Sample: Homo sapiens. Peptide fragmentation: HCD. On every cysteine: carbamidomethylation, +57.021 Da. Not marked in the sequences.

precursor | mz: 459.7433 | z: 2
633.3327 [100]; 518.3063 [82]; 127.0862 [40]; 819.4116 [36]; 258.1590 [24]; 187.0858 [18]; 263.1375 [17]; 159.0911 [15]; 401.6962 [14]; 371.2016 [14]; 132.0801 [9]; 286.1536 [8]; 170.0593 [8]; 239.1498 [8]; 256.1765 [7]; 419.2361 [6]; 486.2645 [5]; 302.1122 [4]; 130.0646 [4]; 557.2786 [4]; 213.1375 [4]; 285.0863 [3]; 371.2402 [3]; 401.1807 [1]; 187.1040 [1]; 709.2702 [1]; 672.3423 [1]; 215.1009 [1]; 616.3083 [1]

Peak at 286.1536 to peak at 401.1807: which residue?
The separation is 115.0271, consistent with aspartate (D) at residue mass 115.0269.

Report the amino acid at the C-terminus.
Phenylalanine, symbol F.

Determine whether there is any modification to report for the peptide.
No modification to report.

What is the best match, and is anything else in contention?
VWDVRPF
P(correct): 0.99

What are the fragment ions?
159.0911 imm. W; 215.1009 internal-DV; 256.1765 internal-VR; 258.1590 a2; 263.1375 y2; 286.1536 b2; 302.1122 internal-WD; 371.2016 internal-DVR; 401.1807 b3; 401.6962 y6-NH3²⁺; 419.2361 y3; 518.3063 y4; 557.2786 internal-WDVR; 616.3083 y5-NH3; 633.3327 y5; 819.4116 y6

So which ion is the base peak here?
The ion y5 gives the peak at m/z 633.3327; it corresponds to the last 5 residues (DVRPF), charge 1+.